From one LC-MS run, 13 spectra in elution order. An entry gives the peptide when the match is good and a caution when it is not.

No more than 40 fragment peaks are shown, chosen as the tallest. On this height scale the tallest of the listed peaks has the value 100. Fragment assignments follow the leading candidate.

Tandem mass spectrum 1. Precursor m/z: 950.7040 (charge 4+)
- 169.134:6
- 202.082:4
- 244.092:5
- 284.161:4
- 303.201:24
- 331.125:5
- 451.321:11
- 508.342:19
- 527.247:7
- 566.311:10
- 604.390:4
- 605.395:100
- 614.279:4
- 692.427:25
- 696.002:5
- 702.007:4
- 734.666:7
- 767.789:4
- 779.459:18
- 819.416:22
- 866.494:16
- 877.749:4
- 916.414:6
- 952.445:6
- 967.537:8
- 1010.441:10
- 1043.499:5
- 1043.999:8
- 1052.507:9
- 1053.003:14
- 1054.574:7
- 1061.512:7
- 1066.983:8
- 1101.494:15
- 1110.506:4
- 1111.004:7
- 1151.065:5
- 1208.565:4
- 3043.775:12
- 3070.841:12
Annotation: 451.32 -> y1 | 508.34 -> y2 | 605.40 -> y3 | 303.20 -> y3^2 | 692.43 -> y4 | 779.46 -> y5 | 866.49 -> y6 | 967.54 -> y7 | 1054.57 -> y8 | 566.31 -> b3 | 1010.44 -> b17^2 | 1066.98 -> b18^2 | 1110.51 -> b19^2 | 1208.57 -> b21^2 | 819.42 -> b6-H3PO4 | 1061.51 -> b19-H3PO4^2 | 1101.49 -> b19-H2O^2 | 202.08 -> SN internal | 244.09 -> NE internal | 284.16 -> SPV internal | 331.13 -> SNE internal | 527.25 -> PVSNE internal | 614.28 -> PVSNES internal | 1111.00 -> b19^2+i
Top hit: [TMTpro]-SSSPSS[Phospho]PAAVNHHSSSDISPVSNESTSSSPGK[TMTpro]
Reliability: low
Could also be: [TMTpro]-SSSPS[Phospho]SPAAVNHHSSSDISPVSNESTSSSPGK[TMTpro], very low
Too few site-determining ions to place the modification firmly.

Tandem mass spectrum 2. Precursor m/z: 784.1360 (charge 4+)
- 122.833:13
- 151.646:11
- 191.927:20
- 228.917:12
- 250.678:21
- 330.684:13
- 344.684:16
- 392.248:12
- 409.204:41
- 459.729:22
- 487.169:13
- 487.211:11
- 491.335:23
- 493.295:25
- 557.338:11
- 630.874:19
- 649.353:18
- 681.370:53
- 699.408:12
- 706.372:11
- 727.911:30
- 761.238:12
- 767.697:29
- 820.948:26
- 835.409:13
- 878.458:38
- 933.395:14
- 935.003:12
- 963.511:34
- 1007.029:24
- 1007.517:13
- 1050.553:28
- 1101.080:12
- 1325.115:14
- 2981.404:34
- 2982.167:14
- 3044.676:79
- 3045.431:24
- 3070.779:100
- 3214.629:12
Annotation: 681.37 -> y6 | 557.34 -> y7^2 | 630.87 -> y8^2 | 699.41 -> y9^2 | 727.91 -> y10^2 | 820.95 -> y12^2 | 878.46 -> y13^2 | 935.00 -> y14^2 | 963.51 -> y15^2 | 1007.03 -> y16^2 | 1050.55 -> y17^2 | 1101.08 -> y18^2 | 392.25 -> b1 | 493.30 -> b2 | 933.40 -> b6 | 649.35 -> b4-H3PO4 | 706.37 -> b5-H3PO4 | 835.41 -> b6-H3PO4
Top hit: [TMTpro]-STS[Phospho]SGETSSGLDADGHFK[TMTpro]PSPQPR
Reliability: medium
Could also be: [TMTpro]-STSS[Phospho]GETSSGLDADGHFK[TMTpro]PSPQPR, very low
Too few site-determining ions to place the modification firmly.

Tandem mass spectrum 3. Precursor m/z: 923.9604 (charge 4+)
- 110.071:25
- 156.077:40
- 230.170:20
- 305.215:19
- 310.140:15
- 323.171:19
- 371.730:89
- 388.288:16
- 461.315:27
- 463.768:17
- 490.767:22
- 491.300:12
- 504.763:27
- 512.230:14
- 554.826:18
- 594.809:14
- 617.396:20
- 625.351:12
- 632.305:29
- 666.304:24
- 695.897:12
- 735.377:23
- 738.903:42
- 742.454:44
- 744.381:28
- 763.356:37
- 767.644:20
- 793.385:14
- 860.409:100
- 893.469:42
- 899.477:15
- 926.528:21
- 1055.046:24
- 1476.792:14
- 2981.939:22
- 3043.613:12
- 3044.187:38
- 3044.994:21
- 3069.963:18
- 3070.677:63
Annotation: 156.08 -> y1 | 512.23 -> y4 | 666.30 -> y6 | 763.36 -> y7 | 860.41 -> y8 | 1476.79 -> y11 | 738.90 -> y11^2 | 893.47 -> y14^2 | 461.32 -> b1 | 504.76 -> b6^2 | 742.45 -> b4-H3PO4 | 371.73 -> b4-H3PO4^2 | 594.81 -> b8-H3PO4^2 | 744.38 -> b11-H3PO4^2 | 899.48 -> precursor-H3PO4^4 | 310.14 -> PPD internal | 323.17 -> PPQ internal | 617.40 -> PSK[TMTpro] internal | 632.31 -> PPQPPD internal | 926.53 -> PPDPSK[TMTpro] internal | 110.07 -> immonium H | 305.22 -> whole tag
Top hit: [TMTpro]-RPTT[Phospho]PAPT[Phospho]PTTPPQPPDPSK[TMTpro]PPPGPMQH
Reliability: low
Could also be: [TMTpro]-RPTT[Phospho]PAPTPTT[Phospho]PPQPPDPSK[TMTpro]PPPGPMQH, very low; [TMTpro]-RPT[Phospho]TPAPT[Phospho]PTTPPQPPDPSK[TMTpro]PPPGPMQH, very low
Too few site-determining ions to place the modification firmly.

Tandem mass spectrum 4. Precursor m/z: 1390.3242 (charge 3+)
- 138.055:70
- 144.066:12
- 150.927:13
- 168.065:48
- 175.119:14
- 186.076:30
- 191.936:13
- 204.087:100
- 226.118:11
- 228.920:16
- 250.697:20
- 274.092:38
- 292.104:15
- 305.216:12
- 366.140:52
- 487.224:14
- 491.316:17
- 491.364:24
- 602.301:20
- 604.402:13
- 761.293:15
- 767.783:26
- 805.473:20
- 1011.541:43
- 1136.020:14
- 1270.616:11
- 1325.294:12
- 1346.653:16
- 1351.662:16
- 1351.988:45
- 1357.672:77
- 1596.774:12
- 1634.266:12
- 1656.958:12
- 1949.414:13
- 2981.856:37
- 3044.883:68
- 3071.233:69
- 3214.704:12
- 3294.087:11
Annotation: 175.12 -> y1 | 491.32 -> b2 | 604.40 -> b3 | 805.47 -> b5 | 1136.02 -> y20-H3PO4^2 | 1357.67 -> precursor-H3PO4^3 | 305.22 -> whole tag
Top hit: [TMTpro]-SVISNPNENLINSNPVHNSDSANTEQAYLS[Phospho]DRER
Reliability: very low
Could also be: [TMTpro]-SVISNPNENLINSNPVHNS[Phospho]DSANTEQAYLSDRER, very low; [TMTpro]-SVISNPNENLINSNPVHNSDS[Phospho]ANTEQAYLSDRER, very low; [TMTpro]-SVISNPNENLINSNPVHNSDSANT[Phospho]EQAYLSDRER, very low
Too few site-determining ions to place the modification firmly.

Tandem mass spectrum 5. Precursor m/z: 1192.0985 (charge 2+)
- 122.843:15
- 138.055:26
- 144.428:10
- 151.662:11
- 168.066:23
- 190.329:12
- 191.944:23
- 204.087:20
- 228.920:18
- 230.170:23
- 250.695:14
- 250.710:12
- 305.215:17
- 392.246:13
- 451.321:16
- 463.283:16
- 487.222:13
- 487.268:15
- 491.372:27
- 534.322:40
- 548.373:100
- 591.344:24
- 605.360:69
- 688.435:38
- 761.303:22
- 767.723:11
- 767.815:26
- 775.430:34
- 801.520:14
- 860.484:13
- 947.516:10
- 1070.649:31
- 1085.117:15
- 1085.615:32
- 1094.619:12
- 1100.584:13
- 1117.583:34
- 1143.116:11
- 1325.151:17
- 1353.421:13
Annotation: 451.32 -> y1 | 548.37 -> y2 | 392.25 -> b1 | 463.28 -> b2 | 534.32 -> b3 | 605.36 -> b4 | 860.48 -> b7 | 947.52 -> b8 | 688.44 -> y4-H3PO4 | 801.52 -> y5-H3PO4 | 1070.65 -> y8-H3PO4 | 1117.58 -> b10-H3PO4 | 1143.12 -> precursor-H3PO4^2 | 305.22 -> whole tag
Top hit: [TMTpro]-SAAAPSASST[Phospho]PTAIAS[Phospho]PK[TMTpro]
Reliability: low
Could also be: [TMTpro]-SAAAPSASS[Phospho]TPTAIAS[Phospho]PK[TMTpro], low
Too few site-determining ions to place the modification firmly.

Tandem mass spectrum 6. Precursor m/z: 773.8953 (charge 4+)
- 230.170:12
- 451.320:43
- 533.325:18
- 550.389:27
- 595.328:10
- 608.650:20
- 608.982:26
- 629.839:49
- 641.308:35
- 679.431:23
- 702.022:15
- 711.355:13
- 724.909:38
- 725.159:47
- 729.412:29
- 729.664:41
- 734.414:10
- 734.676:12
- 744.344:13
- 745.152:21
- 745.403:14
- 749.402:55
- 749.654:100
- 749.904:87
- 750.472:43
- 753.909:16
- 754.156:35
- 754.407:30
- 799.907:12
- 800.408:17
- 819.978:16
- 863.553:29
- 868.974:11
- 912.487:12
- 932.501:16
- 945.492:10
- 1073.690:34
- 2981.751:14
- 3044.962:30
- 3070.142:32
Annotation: 451.32 -> y1 | 550.39 -> y2 | 679.43 -> y3 | 750.47 -> y4 | 863.55 -> y5 | 1073.69 -> y7 | 868.97 -> y12^2 | 533.33 -> b2 | 932.50 -> b6 | 595.33 -> b8^2 | 819.98 -> y12-H3PO4^2 | 729.41 -> b4-NH3 | 629.84 -> b9-H3PO4^2 | 799.91 -> b12-H3PO4^2 | 749.40 -> precursor-H3PO4^4 | 749.65 -> precursor-H3PO4^4+i | 749.90 -> precursor-H3PO4^4+2i | 800.41 -> b12-H3PO4^2+i
Top hit: [TMTpro]-LDNVGETRS[Phospho]PQDRS[Phospho]PILAEVK[TMTpro]
Reliability: high
Could also be: none found
Precursor mass error: -2.6 ppm; Cleavages seen: 10 of 20

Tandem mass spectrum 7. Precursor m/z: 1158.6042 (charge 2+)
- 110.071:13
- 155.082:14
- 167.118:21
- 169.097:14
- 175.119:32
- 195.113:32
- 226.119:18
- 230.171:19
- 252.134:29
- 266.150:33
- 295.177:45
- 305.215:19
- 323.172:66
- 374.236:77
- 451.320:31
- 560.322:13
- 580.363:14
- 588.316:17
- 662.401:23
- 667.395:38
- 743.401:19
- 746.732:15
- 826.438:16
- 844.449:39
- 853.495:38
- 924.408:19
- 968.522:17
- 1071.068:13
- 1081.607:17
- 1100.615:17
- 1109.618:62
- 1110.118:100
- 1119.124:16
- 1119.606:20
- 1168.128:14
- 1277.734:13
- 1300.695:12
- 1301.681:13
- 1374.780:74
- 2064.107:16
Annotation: 451.32 -> y1 | 580.36 -> y2 | 667.40 -> y3 | 853.50 -> y5 | 968.52 -> y6 | 1081.61 -> y7 | 1277.73 -> y9 | 1374.78 -> y10 | 743.40 -> b5-H3PO4 | 844.45 -> b6-H3PO4 | 924.41 -> b6-H2O | 1109.62 -> precursor-H3PO4^2 | 305.22 -> whole tag | 1110.12 -> precursor-H3PO4^2+i
Top hit: [TMTpro]-S[Phospho]PTGNTPPVIDSVSEK[TMTpro]
Reliability: high
Could also be: none found
Precursor mass error: +1.4 ppm; Cleavages seen: 8 of 15

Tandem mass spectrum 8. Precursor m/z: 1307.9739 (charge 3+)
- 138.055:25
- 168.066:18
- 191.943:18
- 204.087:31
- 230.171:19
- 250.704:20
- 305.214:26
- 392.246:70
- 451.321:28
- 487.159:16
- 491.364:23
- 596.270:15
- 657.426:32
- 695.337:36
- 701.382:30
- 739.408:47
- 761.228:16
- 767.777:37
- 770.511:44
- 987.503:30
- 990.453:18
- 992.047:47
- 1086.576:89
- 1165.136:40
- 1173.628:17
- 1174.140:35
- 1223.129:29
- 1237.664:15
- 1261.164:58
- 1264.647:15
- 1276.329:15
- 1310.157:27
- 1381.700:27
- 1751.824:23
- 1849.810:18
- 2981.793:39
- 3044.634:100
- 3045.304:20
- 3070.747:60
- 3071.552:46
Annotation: 451.32 -> y1 | 739.41 -> y4 | 392.25 -> b1 | 701.38 -> b4 | 987.50 -> b7 | 1086.58 -> b8 | 1173.63 -> y17-H3PO4^2 | 596.27 -> PPDQSA internal | 305.21 -> whole tag | 1174.14 -> y17-H3PO4^2+i
Top hit: [TMTpro]-SPPDQSAVPNT[Phospho]PPST[Phospho]PVK[TMTpro]LEEAGDGC[Carbamidomethyl]AK[TMTpro]
Reliability: low
Could also be: [TMTpro]-SPPDQSAVPNT[Phospho]PPS[Phospho]TPVK[TMTpro]LEEAGDGC[Carbamidomethyl]AK[TMTpro], very low; [TMTpro]-SPPDQSAVPNTPPS[Phospho]T[Phospho]PVK[TMTpro]LEEAGDGC[Carbamidomethyl]AK[TMTpro], very low
Too few site-determining ions to place the modification firmly.

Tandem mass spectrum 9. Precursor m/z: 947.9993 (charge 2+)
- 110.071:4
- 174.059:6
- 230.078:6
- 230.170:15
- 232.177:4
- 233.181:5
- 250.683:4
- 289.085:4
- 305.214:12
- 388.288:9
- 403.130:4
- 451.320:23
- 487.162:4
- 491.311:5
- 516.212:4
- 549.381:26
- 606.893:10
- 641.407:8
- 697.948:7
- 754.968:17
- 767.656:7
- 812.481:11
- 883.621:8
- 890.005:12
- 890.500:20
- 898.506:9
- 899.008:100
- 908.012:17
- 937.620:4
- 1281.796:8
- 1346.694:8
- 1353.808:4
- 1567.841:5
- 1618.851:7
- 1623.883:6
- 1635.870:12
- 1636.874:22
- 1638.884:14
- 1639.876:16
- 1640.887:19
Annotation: 451.32 -> y1 | 883.62 -> y2 | 606.89 -> y5^2 | 174.06 -> b1 | 289.09 -> b2 | 403.13 -> b3 | 516.21 -> b4 | 1281.80 -> y6-H3PO4 | 641.41 -> y6-H3PO4^2 | 697.95 -> y7-H3PO4^2 | 754.97 -> y8-H3PO4^2 | 812.48 -> y9-H3PO4^2 | 1346.69 -> b9-H3PO4 | 899.01 -> precursor-H3PO4^2 | 230.08 -> DN internal | 305.21 -> whole tag
Top hit: [Acetyl]-MDNLS[Phospho]DTLK[TMTpro]K[TMTpro]
Reliability: high
Could also be: none found
Precursor mass error: +3.8 ppm; Cleavages seen: 7 of 9

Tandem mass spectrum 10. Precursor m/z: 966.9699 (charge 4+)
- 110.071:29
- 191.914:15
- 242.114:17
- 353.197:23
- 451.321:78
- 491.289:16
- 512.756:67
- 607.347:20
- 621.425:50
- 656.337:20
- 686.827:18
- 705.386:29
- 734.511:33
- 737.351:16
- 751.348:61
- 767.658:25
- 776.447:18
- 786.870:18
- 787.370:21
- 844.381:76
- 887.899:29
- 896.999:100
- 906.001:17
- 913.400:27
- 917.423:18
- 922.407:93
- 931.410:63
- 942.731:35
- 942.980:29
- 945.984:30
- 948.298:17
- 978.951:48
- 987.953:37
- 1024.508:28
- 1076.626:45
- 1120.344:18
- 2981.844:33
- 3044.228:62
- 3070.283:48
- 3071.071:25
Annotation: 451.32 -> y1 | 621.43 -> y3 | 734.51 -> y4 | 656.34 -> y9^2 | 945.98 -> y15^2 | 705.39 -> b3 | 353.20 -> b3^2 | 1024.51 -> b6 | 512.76 -> b6^2 | 686.83 -> b9^2 | 751.35 -> b10^2 | 786.87 -> b11^2 | 844.38 -> b12^2 | 887.90 -> b13^2 | 931.41 -> b14^2 | 987.95 -> b15^2 | 1076.63 -> y8-H3PO4 | 607.35 -> y9-H3PO4^2 | 776.45 -> y12-H3PO4^2 | 897.00 -> y15-H3PO4^2 | 922.41 -> b14-H2O^2 | 978.95 -> b15-H2O^2 | 242.11 -> PGS internal | 110.07 -> immonium H | 787.37 -> b11^2+i
Top hit: [TMTpro]-REDGFDFSNEADSSIPGSPIQHGS[Phospho]TDLGIK[TMTpro]
Reliability: medium
Could also be: [TMTpro]-REDGFDFSNEADSSIPGSPIQHGST[Phospho]DLGIK[TMTpro], very low
Too few site-determining ions to place the modification firmly.

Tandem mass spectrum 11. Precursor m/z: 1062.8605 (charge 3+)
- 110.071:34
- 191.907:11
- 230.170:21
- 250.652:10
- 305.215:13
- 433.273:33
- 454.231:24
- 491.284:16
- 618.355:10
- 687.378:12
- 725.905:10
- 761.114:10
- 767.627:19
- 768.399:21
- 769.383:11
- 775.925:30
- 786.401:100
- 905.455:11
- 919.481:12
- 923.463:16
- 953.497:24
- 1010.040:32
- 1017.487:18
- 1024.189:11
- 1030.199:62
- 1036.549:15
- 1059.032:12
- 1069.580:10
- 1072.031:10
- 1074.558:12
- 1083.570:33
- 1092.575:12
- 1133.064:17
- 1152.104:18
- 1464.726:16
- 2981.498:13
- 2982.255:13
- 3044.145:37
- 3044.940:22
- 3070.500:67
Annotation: 786.40 -> y8 | 923.46 -> y9 | 1036.55 -> y16^2 | 433.27 -> b1 | 618.36 -> b4 | 1059.03 -> b14^2 | 768.40 -> y8-H2O | 769.38 -> y8-NH3 | 905.46 -> y9-H2O | 687.38 -> b5-H3PO4 | 1017.49 -> b8-H3PO4 | 775.93 -> b10-H3PO4^2 | 953.50 -> b13-H3PO4^2 | 1010.04 -> b14-H3PO4^2 | 1083.57 -> b15-H3PO4^2 | 1152.10 -> b16-H3PO4^2 | 1030.20 -> precursor-H3PO4^3 | 454.23 -> PLGAD internal | 110.07 -> immonium H | 305.22 -> whole tag
Top hit: [TMTpro]-QGGAS[Phospho]QSDK[TMTpro]TPEELFHPLGADSQV
Reliability: medium
Could also be: [TMTpro]-QGGASQS[Phospho]DK[TMTpro]TPEELFHPLGADSQV, very low
Too few site-determining ions to place the modification firmly.

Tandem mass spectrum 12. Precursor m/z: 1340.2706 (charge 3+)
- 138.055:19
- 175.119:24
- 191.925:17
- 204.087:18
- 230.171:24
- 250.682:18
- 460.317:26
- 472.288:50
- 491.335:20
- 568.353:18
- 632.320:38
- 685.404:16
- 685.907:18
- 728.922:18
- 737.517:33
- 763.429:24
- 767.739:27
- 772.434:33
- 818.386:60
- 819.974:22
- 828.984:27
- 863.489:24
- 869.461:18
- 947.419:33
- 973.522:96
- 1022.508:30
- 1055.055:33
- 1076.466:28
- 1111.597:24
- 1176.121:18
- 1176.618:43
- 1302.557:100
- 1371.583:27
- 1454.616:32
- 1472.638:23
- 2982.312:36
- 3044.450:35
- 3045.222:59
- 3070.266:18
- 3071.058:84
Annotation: 175.12 -> y1 | 472.29 -> y4 | 632.32 -> y5 | 818.39 -> y7 | 947.42 -> y8 | 1076.47 -> y9 | 1302.56 -> y11 | 737.52 -> b1 | 1022.51 -> b13^2 | 1371.58 -> y12-H3PO4 | 1472.64 -> y13-H3PO4 | 460.32 -> b3-H3PO4^2 | 568.35 -> b5-H3PO4^2 | 685.40 -> b7-H3PO4^2 | 728.92 -> b8-H3PO4^2 | 772.43 -> b9-H3PO4^2 | 828.98 -> b10-H3PO4^2 | 869.46 -> b10-NH3^2 | 973.52 -> b13-H3PO4^2 | 1055.06 -> b14-H3PO4^2 | 1111.60 -> b15-H3PO4^2 | 1176.12 -> b16-H3PO4^2 | 685.91 -> b7-H3PO4^2+i | 1176.62 -> b16-H3PO4^2+i
Top hit: [TMTpro]-K[TMTpro]IS[Phospho]SESFSSLSSDYLETS[Phospho]PEEEGEC[Carbamidomethyl]PLSR
Reliability: medium
Could also be: [TMTpro]-K[TMTpro]ISS[Phospho]ESFSSLSSDYLETS[Phospho]PEEEGEC[Carbamidomethyl]PLSR, very low
Too few site-determining ions to place the modification firmly.

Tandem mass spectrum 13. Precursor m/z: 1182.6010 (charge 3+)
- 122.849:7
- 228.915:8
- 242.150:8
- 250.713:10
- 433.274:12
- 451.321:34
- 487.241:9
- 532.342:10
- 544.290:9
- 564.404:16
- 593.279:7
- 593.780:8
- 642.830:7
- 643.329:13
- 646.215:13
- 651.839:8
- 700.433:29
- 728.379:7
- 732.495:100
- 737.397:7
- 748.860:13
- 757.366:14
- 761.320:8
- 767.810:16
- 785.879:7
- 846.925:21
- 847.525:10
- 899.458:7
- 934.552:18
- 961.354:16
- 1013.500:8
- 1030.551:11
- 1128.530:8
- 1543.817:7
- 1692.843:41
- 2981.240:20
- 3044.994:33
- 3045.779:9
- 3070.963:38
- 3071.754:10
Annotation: 451.32 -> y1 | 564.40 -> y2 | 732.50 -> y4 | 847.53 -> y5 | 934.55 -> y6 | 1692.84 -> y13 | 846.93 -> y13^2 | 433.27 -> b1 | 532.34 -> b2 | 899.46 -> b5 | 1013.50 -> b6 | 1128.53 -> b7 | 700.43 -> b4-H3PO4 | 1030.55 -> b7-H3PO4 | 1543.82 -> b13-H3PO4 | 242.15 -> QL internal | 646.22 -> PSEC[Carbamidomethyl]GD internal
Top hit: [TMTpro]-QVS[Phospho]VTNDGSQLGALVPSEC[Carbamidomethyl]GDLSDPALK[TMTpro]
Reliability: medium
Could also be: [TMTpro]-QVSVT[Phospho]NDGSQLGALVPSEC[Carbamidomethyl]GDLSDPALK[TMTpro], very low
Too few site-determining ions to place the modification firmly.

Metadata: Source organism: Mus musculus. Sample conditions: material: whole brain; time: postnatal day 21; extract: phosphopeptide immunoaffinity enrichment. The proteins were cleaved with trypsin. Data were collected with HCD fragmentation on Orbitrap Fusion.